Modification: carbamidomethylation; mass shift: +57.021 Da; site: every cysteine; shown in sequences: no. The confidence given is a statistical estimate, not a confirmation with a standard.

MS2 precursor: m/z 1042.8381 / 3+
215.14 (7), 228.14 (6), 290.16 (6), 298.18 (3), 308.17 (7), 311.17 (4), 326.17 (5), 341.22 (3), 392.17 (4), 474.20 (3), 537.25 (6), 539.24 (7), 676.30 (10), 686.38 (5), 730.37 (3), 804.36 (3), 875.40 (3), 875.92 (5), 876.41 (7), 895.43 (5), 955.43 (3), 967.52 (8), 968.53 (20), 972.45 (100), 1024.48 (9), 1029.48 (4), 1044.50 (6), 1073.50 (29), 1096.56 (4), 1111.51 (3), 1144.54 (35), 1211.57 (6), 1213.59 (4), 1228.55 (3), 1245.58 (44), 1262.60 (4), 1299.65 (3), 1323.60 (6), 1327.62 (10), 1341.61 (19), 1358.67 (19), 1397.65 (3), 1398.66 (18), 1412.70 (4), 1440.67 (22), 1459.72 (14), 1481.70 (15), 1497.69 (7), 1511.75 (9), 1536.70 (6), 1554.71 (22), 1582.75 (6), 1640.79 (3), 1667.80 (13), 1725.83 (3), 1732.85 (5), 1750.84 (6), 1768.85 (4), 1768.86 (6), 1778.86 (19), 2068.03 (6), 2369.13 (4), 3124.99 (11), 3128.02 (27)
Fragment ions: 215.14 = b2, 228.14 = int GGL, 326.17 = b3-H2O, 392.17 = y3, 537.25 = y9^2+, 539.24 = y4, 676.30 = y5, 804.36 = y6, 875.40 = y7, 875.92 = b16-H2O^2+, 895.43 = b7, 955.43 = y8-NH3, 972.45 = y8, 1024.48 = b8, 1073.50 = y9, 1111.51 = b9, 1144.54 = y10, 1228.55 = y11-NH3, 1245.58 = y11, 1323.60 = b11-H2O, 1341.61 = b11, 1358.67 = y12, 1440.67 = b12, 1459.72 = y13, 1497.69 = b13, 1536.70 = b14-H2O, 1554.71 = b14, 1667.80 = b15, 1750.84 = b16-H2O, 1768.85 = b16, 2369.13 = y22
Best hit: ITELDWHESTEVGGLTLTATPAQHFCGR
Reliability: confident
Calculated mass: 3125.4876 Da | Error: +1.5 ppm | Bond coverage: 20 of 27 | Source protein: L-ascorbate-6-phosphate lactonase UlaG (ulaG, A0ABY3YUL4) | Measured neutral mass: 3125.492 Da | Residues whose order the peaks leave open: I1-T2, E3-W6, T10-E11, C26-R28

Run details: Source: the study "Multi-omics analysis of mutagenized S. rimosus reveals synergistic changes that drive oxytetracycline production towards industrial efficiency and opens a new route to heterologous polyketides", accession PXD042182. The specimen is from Streptomyces rimosus subsp. rimosus. Glass-bead lysis in ammonium bicarbonate, trifluoroethanol, DTT/iodoacetamide, trypsin digestion, SepPak cleanup; nanoLC C18 67 min gradient on Q Exactive Plus, data-dependent top 10 HCD; MaxQuant label-free quantification. Sample conditions: material: cells. Proteins were cut into peptides with trypsin. Fragments with a clear isotope pattern were recalculated as singly charged ions.